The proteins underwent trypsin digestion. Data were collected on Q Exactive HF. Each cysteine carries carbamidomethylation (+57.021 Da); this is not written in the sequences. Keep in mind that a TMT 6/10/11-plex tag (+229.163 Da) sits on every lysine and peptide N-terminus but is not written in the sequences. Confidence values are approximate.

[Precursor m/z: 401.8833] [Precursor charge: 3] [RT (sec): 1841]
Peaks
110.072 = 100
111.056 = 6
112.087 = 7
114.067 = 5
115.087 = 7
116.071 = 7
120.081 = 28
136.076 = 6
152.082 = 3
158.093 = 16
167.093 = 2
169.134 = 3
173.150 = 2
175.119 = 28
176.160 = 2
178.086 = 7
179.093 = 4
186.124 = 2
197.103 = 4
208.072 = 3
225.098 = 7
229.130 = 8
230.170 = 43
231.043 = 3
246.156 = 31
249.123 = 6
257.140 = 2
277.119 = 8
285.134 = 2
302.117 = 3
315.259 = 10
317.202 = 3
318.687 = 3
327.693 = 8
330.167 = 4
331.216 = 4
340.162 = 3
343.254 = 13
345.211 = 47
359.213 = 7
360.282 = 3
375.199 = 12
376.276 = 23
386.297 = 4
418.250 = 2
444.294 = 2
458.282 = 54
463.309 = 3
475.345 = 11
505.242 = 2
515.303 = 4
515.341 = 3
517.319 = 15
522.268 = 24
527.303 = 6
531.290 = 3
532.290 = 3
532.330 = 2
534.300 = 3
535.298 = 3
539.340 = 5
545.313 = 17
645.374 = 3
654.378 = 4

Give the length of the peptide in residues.
Residue count: 8.

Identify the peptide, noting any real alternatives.
IDSHFEAR (99%)

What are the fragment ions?
mz,ion
110.07,H immonium
458.28,b2
230.17,whole tag
246.16,y2
120.08,F immonium
175.12,y1
522.27,y4
545.31,b3
158.09,y1-17
517.32,a3
343.25,b1
375.20,y3
315.26,a1
277.12,internal FE
229.13,y2-17
112.09,R-17 immonium
225.10,internal SH
527.30,b3-18
249.12,internal FE-28
197.10,internal SH-28
330.17,y5^2+
285.13,internal HF
257.14,internal HF-28
505.24,y4-17

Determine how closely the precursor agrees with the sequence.
The theoretical value, m/z 401.8822, yields a relative error of +2.8 ppm.